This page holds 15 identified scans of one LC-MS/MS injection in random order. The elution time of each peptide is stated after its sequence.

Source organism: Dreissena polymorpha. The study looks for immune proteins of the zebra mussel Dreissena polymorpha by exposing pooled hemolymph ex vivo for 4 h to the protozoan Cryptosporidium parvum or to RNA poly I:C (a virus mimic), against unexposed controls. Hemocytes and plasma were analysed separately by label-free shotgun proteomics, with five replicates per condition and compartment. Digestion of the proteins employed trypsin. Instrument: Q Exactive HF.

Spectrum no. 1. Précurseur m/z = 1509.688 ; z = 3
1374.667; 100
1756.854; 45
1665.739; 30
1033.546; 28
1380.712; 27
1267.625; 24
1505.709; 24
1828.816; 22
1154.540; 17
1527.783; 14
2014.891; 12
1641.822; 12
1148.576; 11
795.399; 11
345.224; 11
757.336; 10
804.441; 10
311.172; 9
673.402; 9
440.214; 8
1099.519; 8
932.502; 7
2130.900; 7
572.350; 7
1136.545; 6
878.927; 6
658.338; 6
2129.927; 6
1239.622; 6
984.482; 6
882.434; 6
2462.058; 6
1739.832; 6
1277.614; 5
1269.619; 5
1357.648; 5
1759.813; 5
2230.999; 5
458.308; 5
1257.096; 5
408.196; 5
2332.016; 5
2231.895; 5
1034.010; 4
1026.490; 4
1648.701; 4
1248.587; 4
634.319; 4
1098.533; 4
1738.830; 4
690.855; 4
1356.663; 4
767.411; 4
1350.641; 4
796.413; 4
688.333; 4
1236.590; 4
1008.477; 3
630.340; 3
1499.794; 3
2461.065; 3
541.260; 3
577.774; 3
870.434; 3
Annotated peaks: 345.224 -> y3, 458.308 -> y4, 572.350 -> y5, 673.402 -> y6, 804.441 -> y7, 932.502 -> y8, 1033.546 -> y9, 1148.576 -> y10, 1277.614 -> y11, 1374.667 -> y12, 1505.709 -> y13, 1665.739 -> y14, 1828.816 -> y15, 2014.891 -> y16, 2129.927 -> y17, 2332.016 -> y19, 2461.065 -> y20, 408.196 -> b3, 658.338 -> b5, 795.399 -> b6, 882.434 -> b7, 1026.490 -> b9, 1154.540 -> b10, 577.774 -> b10^2, 1267.625 -> b11, 634.319 -> b11^2, 1380.712 -> b12, 690.855 -> b12^2, 1527.783 -> b13, 1641.822 -> b14, 1756.854 -> b15, 878.927 -> b15^2, 984.482 -> b17^2, 1034.010 -> b18^2, 1098.533 -> b19^2, 1257.096 -> b22^2, 1356.663 -> y12-18, 1357.648 -> y12-17, 1648.701 -> y14-17, 1008.477 -> b9-18, 1136.545 -> b10-18, 1738.830 -> b15-18, 1739.832 -> b15-17, 1248.587 -> b22-17^2, 630.340 -> a5, 1499.794 -> a13, 311.172 -> internal-PNV, 440.214 -> internal-PNVE, 541.260 -> internal-PNVET, 2462.058 -> y20 13C
Possible sequences:
  MYLLHHSGSQILFNDPNVETTDWYC(cam)MPEDTQMTNIIGR | confident
tR = 80.4 min

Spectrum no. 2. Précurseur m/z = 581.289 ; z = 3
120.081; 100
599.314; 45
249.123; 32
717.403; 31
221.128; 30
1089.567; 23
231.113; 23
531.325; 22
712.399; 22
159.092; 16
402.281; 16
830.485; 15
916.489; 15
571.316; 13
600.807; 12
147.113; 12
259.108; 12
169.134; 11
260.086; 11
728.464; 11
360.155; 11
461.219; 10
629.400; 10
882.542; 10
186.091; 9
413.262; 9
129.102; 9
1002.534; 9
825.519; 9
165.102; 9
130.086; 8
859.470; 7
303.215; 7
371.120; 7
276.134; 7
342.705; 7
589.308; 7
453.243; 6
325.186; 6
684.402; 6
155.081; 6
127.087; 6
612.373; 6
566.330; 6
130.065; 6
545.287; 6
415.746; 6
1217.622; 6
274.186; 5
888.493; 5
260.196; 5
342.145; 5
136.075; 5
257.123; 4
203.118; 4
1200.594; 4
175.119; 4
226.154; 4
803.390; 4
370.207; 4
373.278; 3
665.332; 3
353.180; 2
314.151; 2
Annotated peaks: 147.113 -> y1, 303.215 -> y2, 402.281 -> y3, 531.325 -> y4, 717.403 -> y5, 830.485 -> y6, 415.746 -> y6^2, 1002.534 -> y8, 1089.567 -> y9, 545.287 -> y9^2, 1217.622 -> y10, 129.102 -> y1-18, 130.086 -> y1-17, 1200.594 -> y10-17, 600.807 -> y10-17^2, 259.108 -> b2-18, 360.155 -> b3-18, 249.123 -> a2, 260.086 -> internal-SGD, 276.134 -> internal-FQ, 120.081 -> imm F, 159.092 -> imm W
Possible sequences:
  EFTFQSGDLWEVRK | confident
Probably co-isolated: IAREEIFGPVQQIIK, 3+, precursor 581.00. Ions: 260.196 -> y2, 373.278 -> y3, 599.314 -> b5, 629.400 -> y5, 712.399 -> b6, 728.464 -> y6, 825.519 -> y7, 859.470 -> b7, 882.542 -> y8, 916.489 -> b8
tR = 70.1 min

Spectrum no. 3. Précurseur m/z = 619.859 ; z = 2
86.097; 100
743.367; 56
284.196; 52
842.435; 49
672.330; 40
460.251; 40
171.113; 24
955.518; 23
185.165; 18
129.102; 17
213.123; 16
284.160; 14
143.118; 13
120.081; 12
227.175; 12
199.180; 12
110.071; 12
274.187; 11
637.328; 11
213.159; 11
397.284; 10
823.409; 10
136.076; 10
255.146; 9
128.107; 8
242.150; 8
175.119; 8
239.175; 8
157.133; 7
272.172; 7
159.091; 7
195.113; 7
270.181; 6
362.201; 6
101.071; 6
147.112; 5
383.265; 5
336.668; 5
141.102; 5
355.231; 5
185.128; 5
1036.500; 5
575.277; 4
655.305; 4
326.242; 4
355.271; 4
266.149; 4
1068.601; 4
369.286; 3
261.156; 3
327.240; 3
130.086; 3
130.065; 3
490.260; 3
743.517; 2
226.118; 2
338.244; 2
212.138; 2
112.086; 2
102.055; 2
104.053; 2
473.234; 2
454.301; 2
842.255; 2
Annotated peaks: 175.119 -> y1, 272.172 -> y2, 460.251 -> y4, 575.277 -> y5, 672.330 -> y6, 336.668 -> y6^2, 743.367 -> y7, 842.435 -> y8, 955.518 -> y9, 1068.601 -> y10, 171.113 -> b2, 284.196 -> b3, 397.284 -> b4, 255.146 -> y2-17, 655.305 -> y6-17, 143.118 -> a2, 369.286 -> a4, 185.165 -> internal-LV-28, 199.180 -> internal-II-28, 213.159 -> internal-LV, 227.175 -> internal-II, 326.242 -> internal-ILV, 86.097 -> imm L/I, 112.086 -> imm R-17
Possible sequences:
  GIILVAPDTSPR | confident
tR = 60.8 min

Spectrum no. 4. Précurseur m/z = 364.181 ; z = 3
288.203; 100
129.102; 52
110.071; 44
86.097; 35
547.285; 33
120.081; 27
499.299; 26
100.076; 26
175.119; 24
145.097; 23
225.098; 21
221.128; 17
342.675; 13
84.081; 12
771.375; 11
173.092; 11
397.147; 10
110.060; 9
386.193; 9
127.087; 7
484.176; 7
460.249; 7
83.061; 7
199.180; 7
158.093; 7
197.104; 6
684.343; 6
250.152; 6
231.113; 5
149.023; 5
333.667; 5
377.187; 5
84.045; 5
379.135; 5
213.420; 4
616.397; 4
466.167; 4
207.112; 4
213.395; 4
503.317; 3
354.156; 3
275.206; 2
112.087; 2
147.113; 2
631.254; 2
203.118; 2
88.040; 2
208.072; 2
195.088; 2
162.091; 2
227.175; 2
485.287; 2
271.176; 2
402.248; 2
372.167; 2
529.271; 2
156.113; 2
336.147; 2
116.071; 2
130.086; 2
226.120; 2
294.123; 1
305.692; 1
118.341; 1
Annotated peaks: 175.119 -> y1, 288.203 -> y2, 460.249 -> y4, 547.285 -> y5, 684.343 -> y6, 342.675 -> y6^2, 771.375 -> y7, 386.193 -> y7^2, 173.092 -> b2, 158.093 -> y1-17, 271.176 -> y2-17, 529.271 -> y5-18, 333.667 -> y6-18^2, 377.187 -> y7-18^2, 145.097 -> a2, 197.104 -> internal-SH-28, 225.098 -> internal-SH, 354.156 -> internal-FSH-18, 372.167 -> internal-FSH, 397.147 -> internal-HSGD, 86.097 -> imm L/I, 88.040 -> imm D, 110.071 -> imm H, 112.087 -> imm R-17, 120.081 -> imm F
Possible sequences:
  ATFSHSGDIR | confident
tR = 21.2 min

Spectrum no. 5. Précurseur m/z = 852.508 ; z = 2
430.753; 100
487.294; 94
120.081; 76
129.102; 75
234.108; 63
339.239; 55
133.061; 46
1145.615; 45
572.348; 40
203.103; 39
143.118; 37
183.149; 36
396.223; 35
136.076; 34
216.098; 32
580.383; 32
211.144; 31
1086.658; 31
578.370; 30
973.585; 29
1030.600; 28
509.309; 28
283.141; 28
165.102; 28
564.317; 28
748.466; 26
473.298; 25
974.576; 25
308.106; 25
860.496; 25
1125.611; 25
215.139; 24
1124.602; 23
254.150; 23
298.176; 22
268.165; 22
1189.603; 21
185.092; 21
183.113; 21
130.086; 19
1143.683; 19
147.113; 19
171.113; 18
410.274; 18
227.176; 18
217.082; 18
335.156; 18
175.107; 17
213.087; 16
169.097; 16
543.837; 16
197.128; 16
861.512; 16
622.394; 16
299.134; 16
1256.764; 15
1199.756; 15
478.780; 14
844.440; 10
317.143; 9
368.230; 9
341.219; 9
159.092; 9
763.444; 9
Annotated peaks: 133.061 -> y1, 234.108 -> y2, 335.156 -> y3, 171.113 -> b2, 268.165 -> b3, 580.383 -> b6, 748.466 -> b8, 1030.600 -> b11, 1143.683 -> b12, 572.348 -> b12^2, 1256.764 -> b13, 216.098 -> y2-18, 217.082 -> y2-17, 317.143 -> y3-18, 143.118 -> a2, 283.141 -> internal-PAN, 339.239 -> internal-PLK, 341.219 -> internal-NLI, 368.230 -> internal-KAPA, 396.223 -> internal-PANL, 410.274 -> internal-PLKA, 509.309 -> internal-PANLI, 564.317 -> internal-PAPANL, 622.394 -> internal-PANLIL
Possible sequences:
  GIPLKAPAPANLILTTN | confident
tR = 77.5 min

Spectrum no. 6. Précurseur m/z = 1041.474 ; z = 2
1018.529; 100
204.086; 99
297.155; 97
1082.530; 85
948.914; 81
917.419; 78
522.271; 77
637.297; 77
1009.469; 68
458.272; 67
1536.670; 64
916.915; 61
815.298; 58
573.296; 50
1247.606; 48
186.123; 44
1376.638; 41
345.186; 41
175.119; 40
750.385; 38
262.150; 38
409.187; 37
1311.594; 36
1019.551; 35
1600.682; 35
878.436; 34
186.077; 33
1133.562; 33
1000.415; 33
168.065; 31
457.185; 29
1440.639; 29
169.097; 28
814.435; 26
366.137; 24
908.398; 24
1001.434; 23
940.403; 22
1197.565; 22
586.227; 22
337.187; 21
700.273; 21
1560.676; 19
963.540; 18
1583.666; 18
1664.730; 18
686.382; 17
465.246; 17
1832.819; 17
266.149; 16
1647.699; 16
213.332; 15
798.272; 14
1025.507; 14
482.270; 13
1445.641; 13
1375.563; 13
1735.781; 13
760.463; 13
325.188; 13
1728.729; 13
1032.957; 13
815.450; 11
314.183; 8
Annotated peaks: 175.119 -> y1, 262.150 -> y2, 409.187 -> y3, 522.271 -> y4, 637.297 -> y5, 750.385 -> y6, 878.436 -> y7, 1025.507 -> y8, 1082.530 -> y9, 1197.565 -> y10, 1311.594 -> y11, 1440.639 -> y12, 1600.682 -> y13, 1728.729 -> y14, 948.914 -> y16^2, 186.123 -> b2, 482.270 -> b5, 1000.415 -> b9, 1445.641 -> b13, 1560.676 -> b14, 345.186 -> y3-64, 458.272 -> y4-64, 573.296 -> y5-64, 686.382 -> y6-64, 1018.529 -> y9-64, 1133.562 -> y10-64, 1247.606 -> y11-64, 1376.638 -> y12-64, 1536.670 -> y13-64, 1664.730 -> y14-64, 1735.781 -> y15-64, 1832.819 -> y16-64, 916.915 -> y16-64^2, 940.403 -> y16-17^2, 169.097 -> b2-17, 266.149 -> b3-17, 337.187 -> b4-17, 465.246 -> b5-17, 1009.469 -> precursor-64^2, 1032.957 -> precursor-17^2, 297.155 -> internal-PAQ, 457.185 -> internal-PAQC(cam), 586.227 -> internal-PAQC(cam)E, 700.273 -> internal-PAQC(cam)EN, 917.419 -> y16-64^2 13C
Possible sequences:
  GKPAQC(cam)ENDGFQIDIM(ox)SR | confident
tR = 48.3 min

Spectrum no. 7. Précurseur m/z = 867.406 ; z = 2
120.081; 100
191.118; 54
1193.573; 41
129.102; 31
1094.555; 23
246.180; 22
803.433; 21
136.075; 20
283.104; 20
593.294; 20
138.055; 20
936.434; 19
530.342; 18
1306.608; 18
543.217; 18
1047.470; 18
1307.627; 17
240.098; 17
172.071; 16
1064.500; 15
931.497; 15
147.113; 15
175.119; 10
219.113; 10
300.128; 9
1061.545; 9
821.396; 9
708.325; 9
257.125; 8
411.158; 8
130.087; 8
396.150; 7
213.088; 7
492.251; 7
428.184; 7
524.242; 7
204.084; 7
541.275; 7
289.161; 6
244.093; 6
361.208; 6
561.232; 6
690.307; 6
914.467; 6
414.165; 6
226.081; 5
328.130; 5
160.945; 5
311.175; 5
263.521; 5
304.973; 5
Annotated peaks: 147.113 -> y1, 246.180 -> y2, 361.208 -> y3, 492.251 -> y4, 593.294 -> y5, 708.325 -> y6, 821.396 -> y7, 936.434 -> y8, 1064.500 -> y9, 1306.608 -> y11, 172.071 -> b2, 300.128 -> b3, 428.184 -> b4, 541.275 -> b5, 129.102 -> y1-18, 130.087 -> y1-17, 690.307 -> y6-18, 1047.470 -> y9-17, 283.104 -> b3-17, 411.158 -> b4-17, 524.242 -> b5-17
Possible sequences:
  GNQQLEQDLDTMDVK | confident
tR = 60.5 min

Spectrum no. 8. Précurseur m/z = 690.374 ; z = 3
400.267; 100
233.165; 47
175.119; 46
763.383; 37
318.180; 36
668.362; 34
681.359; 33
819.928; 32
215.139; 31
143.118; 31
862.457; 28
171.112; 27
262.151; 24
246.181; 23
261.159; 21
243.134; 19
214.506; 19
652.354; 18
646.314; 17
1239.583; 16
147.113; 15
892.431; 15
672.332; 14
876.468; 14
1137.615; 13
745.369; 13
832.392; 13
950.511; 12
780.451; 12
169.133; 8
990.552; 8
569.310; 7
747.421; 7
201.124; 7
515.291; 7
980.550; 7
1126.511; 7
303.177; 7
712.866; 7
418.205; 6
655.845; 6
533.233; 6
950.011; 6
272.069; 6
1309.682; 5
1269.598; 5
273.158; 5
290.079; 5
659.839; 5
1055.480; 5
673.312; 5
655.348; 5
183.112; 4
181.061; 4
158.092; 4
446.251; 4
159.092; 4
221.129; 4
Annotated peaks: 175.119 -> y1, 400.267 -> y3, 515.291 -> y4, 652.354 -> y5, 780.451 -> y6, 980.550 -> y8, 1309.682 -> y11, 655.348 -> y11^2, 712.866 -> y12^2, 763.383 -> y13^2, 819.928 -> y14^2, 876.468 -> y15^2, 950.011 -> y16^2, 171.112 -> b2, 318.180 -> b3, 158.092 -> y1-17, 143.118 -> a2, 183.112 -> internal-TV-18, 201.124 -> internal-TV, 215.139 -> internal-LT, 233.165 -> internal-FI-28, 261.159 -> internal-FI, 655.845 -> y11^2 13C, 950.511 -> y16^2 13C
Possible sequences:
  AVFILTDAEETVKHDPKR | confident
Probably co-isolated: EC(cam)EQWLDDAGR, 2+, precursor 689.79. Ions: 290.079 -> b2, 303.177 -> y3, 418.205 -> y4, 533.233 -> y5, 646.314 -> y6, 832.392 -> y7
tR = 51.0 min

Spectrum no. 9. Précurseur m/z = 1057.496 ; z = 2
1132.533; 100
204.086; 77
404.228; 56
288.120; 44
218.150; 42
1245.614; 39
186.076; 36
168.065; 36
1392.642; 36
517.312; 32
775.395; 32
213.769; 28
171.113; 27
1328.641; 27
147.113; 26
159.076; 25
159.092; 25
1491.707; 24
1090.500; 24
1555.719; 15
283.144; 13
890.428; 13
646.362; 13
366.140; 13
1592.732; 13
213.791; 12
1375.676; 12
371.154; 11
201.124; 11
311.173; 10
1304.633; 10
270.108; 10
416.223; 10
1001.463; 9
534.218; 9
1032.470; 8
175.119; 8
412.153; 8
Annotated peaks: 147.113 -> y1, 218.150 -> y2, 404.228 -> y3, 517.312 -> y4, 646.362 -> y5, 775.395 -> y6, 890.428 -> y7, 1132.533 -> y9, 1245.614 -> y10, 1392.642 -> y11, 1555.719 -> y12, 171.113 -> b2, 201.124 -> y2-17, 1001.463 -> y8-17, 1491.707 -> y12-64, 311.173 -> b4-18, 159.076 -> internal-TG, 270.108 -> internal-TGE-18, 288.120 -> internal-TGE, 412.153 -> internal-TYM(ox), 159.092 -> imm W
Possible sequences:
  AVTGETYM(ox)INQDEELWAK | confident
Probably co-isolated: FYVNSEATLTDTELDGSPR, 2+, precursor 1057.99. Ions: 175.119 -> y1, 416.223 -> y4, 1090.500 -> y10, 1304.633 -> y12, 1375.676 -> y13
tR = 67.7 min

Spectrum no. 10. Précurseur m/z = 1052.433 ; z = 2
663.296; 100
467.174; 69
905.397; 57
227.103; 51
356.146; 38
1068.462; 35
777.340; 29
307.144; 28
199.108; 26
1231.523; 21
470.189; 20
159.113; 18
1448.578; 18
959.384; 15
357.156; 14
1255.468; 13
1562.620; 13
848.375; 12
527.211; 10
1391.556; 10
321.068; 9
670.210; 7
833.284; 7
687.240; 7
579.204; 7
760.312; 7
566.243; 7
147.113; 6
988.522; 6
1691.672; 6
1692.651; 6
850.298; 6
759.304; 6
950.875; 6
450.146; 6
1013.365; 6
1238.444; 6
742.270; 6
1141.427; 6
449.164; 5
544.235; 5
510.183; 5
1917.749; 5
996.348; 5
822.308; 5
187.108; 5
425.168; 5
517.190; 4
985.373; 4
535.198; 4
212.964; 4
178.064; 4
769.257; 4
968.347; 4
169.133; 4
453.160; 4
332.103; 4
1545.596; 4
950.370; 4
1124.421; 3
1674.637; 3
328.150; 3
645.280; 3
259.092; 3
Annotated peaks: 147.113 -> y1, 307.144 -> y2, 467.174 -> y3, 566.243 -> y4, 663.296 -> y5, 777.340 -> y6, 848.375 -> y7, 905.397 -> y8, 1068.462 -> y9, 1231.523 -> y10, 1391.556 -> y11, 1448.578 -> y12, 1562.620 -> y13, 1691.672 -> y14, 1917.749 -> y16, 959.384 -> y16^2, 187.108 -> b2, 449.164 -> y3-18, 450.146 -> y3-17, 760.312 -> y6-17, 1545.596 -> y13-17, 1674.637 -> y14-17, 950.370 -> y16-18^2, 950.875 -> y16-17^2, 159.113 -> a2, 199.108 -> internal-PE-28, 227.103 -> internal-PE, 259.092 -> internal-EE, 321.068 -> internal-C(cam)C(cam), 332.103 -> internal-NGC(cam), 356.146 -> internal-PEE, 470.189 -> internal-PEEN, 517.190 -> internal-PVC(cam)C(cam), 527.211 -> internal-PEENG, 687.240 -> internal-PEENGC(cam)
Possible sequences:
  SVPEENGC(cam)YYGANPVC(cam)C(cam)K | confident
tR = 46.8 min

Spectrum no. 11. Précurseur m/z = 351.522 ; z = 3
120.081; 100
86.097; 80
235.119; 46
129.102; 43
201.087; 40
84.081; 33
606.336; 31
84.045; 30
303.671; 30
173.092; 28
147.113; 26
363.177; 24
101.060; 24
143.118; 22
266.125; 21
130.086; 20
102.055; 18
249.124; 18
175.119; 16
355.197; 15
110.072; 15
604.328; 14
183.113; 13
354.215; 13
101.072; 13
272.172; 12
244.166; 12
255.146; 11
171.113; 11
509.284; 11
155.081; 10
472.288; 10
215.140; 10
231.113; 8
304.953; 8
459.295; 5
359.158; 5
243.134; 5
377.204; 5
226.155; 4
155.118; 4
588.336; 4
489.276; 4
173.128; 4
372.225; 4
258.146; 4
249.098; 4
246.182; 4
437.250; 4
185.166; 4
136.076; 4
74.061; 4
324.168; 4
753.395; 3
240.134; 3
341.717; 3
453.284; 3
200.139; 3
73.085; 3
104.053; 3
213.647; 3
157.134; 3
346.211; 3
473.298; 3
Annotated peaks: 147.113 -> y1, 74.061 -> y1^2, 244.166 -> y2, 372.225 -> y3, 509.284 -> y4, 255.146 -> y4^2, 606.336 -> y5, 303.671 -> y5^2, 377.204 -> y6^2, 171.113 -> b2, 129.102 -> y1-18, 130.086 -> y1-17, 226.155 -> y2-18, 354.215 -> y3-18, 355.197 -> y3-17, 143.118 -> a2, 363.177 -> internal-PHQ, 84.045 -> imm E-18, 84.081 -> imm K-17, 101.072 -> imm Q, 102.055 -> imm E, 110.072 -> imm H, 120.081 -> imm F
Possible sequences:
  VAEFPHQPK | confident
tR = 25.7 min

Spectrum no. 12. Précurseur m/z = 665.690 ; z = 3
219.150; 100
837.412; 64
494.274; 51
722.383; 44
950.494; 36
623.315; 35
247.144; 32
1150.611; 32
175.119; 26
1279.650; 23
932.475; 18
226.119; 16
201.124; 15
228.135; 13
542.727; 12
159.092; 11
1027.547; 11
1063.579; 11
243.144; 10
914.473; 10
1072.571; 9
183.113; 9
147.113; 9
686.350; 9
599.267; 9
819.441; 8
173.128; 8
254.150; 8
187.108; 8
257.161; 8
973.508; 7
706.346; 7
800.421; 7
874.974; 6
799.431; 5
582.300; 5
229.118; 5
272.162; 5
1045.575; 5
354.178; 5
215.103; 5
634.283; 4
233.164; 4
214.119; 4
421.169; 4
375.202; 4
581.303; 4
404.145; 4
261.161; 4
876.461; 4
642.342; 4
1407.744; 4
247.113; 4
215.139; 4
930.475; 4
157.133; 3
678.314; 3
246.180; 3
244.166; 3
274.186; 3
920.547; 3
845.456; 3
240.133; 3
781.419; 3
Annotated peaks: 175.119 -> y1, 274.186 -> y2, 494.274 -> y4, 623.315 -> y5, 722.383 -> y6, 837.412 -> y7, 950.494 -> y8, 1063.579 -> y9, 1150.611 -> y10, 1279.650 -> y11, 1407.744 -> y12, 247.144 -> b2, 375.202 -> b4, 845.456 -> b8, 932.475 -> b9, 1045.575 -> b10, 257.161 -> y2-17, 914.473 -> b9-18, 1027.547 -> b10-18, 219.150 -> a2, 173.128 -> internal-SI-28, 183.113 -> internal-SI-18, 187.108 -> internal-DV-28, 201.124 -> internal-SI, 214.119 -> internal-VN, 215.103 -> internal-DV, 228.135 -> internal-VAG, 229.118 -> internal-ID, 243.144 -> internal-NK
Possible sequences:
  FVAGVNKESIIDVEGYVR | confident
tR = 69.5 min

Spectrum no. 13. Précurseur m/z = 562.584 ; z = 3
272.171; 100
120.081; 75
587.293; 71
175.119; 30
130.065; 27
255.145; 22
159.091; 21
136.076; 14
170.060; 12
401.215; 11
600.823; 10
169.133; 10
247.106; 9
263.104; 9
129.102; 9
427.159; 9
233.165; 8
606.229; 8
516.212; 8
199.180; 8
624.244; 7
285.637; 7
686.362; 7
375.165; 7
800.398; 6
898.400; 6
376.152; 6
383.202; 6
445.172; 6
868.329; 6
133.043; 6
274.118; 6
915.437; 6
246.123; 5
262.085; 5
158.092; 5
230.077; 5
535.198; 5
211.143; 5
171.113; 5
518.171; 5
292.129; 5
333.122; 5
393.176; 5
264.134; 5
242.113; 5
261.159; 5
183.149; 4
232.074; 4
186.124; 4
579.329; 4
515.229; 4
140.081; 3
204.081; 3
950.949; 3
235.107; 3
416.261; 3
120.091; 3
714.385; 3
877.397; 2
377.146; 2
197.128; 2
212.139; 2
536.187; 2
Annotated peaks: 175.119 -> y1, 272.171 -> y2, 401.215 -> y3, 587.293 -> y4, 686.362 -> y5, 800.398 -> y6, 915.437 -> y7, 292.129 -> b2, 393.176 -> b3, 624.244 -> b5, 158.092 -> y1-17, 255.145 -> y2-17, 383.202 -> y3-18, 285.637 -> y4-17^2, 898.400 -> y7-17, 274.118 -> b2-18, 375.165 -> b3-18, 376.152 -> b3-17, 535.198 -> b4-18, 606.229 -> b5-18, 868.329 -> b7-18, 264.134 -> a2, 204.081 -> internal-C(cam)A-28, 230.077 -> internal-DN, 232.074 -> internal-C(cam)A, 235.107 -> internal-FD-28, 262.085 -> internal-TC(cam), 263.104 -> internal-FD, 333.122 -> internal-TC(cam)A, 377.146 -> internal-FDN, 120.081 -> imm F, 133.043 -> imm C(cam), 136.076 -> imm Y, 159.091 -> imm W
Possible sequences:
  QYTC(cam)AFDNVWEPR | confident
tR = 70.0 min

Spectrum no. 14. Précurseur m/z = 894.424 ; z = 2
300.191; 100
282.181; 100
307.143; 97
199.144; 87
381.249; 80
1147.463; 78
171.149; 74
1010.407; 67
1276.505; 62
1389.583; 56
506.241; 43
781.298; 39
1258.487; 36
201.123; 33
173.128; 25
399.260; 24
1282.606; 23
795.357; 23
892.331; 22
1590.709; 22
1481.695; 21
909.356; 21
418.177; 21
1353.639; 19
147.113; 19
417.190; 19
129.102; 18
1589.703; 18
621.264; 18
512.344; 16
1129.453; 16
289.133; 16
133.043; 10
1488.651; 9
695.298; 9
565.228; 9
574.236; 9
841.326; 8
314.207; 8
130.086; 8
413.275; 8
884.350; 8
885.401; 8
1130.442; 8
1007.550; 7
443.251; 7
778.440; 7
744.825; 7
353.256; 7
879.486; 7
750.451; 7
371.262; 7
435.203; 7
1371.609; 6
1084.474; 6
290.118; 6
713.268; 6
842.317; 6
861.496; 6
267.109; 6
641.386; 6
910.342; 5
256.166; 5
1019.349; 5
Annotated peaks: 147.113 -> y1, 307.143 -> y2, 435.203 -> y3, 506.241 -> y4, 621.264 -> y5, 781.298 -> y6, 909.356 -> y7, 1010.407 -> y8, 1147.463 -> y9, 574.236 -> y9^2, 1276.505 -> y10, 1389.583 -> y11, 695.298 -> y11^2, 1488.651 -> y12, 744.825 -> y12^2, 1589.703 -> y13, 795.357 -> y13^2, 199.144 -> b2, 300.191 -> b3, 399.260 -> b4, 512.344 -> b5, 641.386 -> b6, 778.440 -> b7, 879.486 -> b8, 1007.550 -> b9, 1282.606 -> b11, 1353.639 -> b12, 1481.695 -> b13, 129.102 -> y1-18, 130.086 -> y1-17, 289.133 -> y2-18, 290.118 -> y2-17, 417.190 -> y3-18, 418.177 -> y3-17, 892.331 -> y7-17, 1129.453 -> y9-18, 1130.442 -> y9-17, 565.228 -> y9-18^2, 1258.487 -> y10-18, 282.181 -> b3-18, 381.249 -> b4-18, 171.149 -> a2, 371.262 -> a4, 750.451 -> a7, 173.128 -> internal-VT-28, 201.123 -> internal-VT, 267.109 -> internal-EH, 314.207 -> internal-TVI, 413.275 -> internal-VTVI, 443.251 -> internal-TVIE, 133.043 -> imm C(cam), 1590.709 -> y13 13C
Possible sequences:
  VVTVIEHTQC(cam)DAQC(cam)K | confident
tR = 29.7 min

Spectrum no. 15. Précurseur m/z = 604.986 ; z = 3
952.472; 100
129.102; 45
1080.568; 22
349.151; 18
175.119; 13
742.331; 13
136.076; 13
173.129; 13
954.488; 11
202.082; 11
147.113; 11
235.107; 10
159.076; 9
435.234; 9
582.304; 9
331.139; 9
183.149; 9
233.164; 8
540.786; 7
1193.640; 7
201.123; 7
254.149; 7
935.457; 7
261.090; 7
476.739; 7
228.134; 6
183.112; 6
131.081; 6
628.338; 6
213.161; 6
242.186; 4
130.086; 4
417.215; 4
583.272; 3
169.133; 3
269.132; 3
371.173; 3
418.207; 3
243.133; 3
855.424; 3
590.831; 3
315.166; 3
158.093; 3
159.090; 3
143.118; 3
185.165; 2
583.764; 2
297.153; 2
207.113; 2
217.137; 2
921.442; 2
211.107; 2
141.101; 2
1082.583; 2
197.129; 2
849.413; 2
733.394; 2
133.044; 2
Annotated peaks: 175.119 -> y1, 435.234 -> y3, 582.304 -> y4, 742.331 -> y5, 855.424 -> y6, 952.472 -> y7, 476.739 -> y7^2, 1080.568 -> y8, 540.786 -> y8^2, 1193.640 -> y9, 159.076 -> b2, 733.394 -> b7, 158.093 -> y1-17, 418.207 -> y3-17, 935.457 -> y7-17, 254.149 -> b3-18, 131.081 -> a2, 173.129 -> internal-SL-28, 183.112 -> internal-SL-18, 201.123 -> internal-SL, 202.082 -> internal-NS, 207.113 -> internal-SF-28, 228.134 -> internal-LN, 235.107 -> internal-SF, 242.186 -> internal-IK, 297.153 -> internal-SLN-18, 315.166 -> internal-SLN, 331.139 -> internal-NSF-18, 349.151 -> internal-NSF, 371.173 -> internal-PIC(cam), 133.044 -> imm C(cam), 136.076 -> imm Y
Possible sequences:
  ASLNSFIKPIC(cam)FPYR | confident
tR = 75.5 min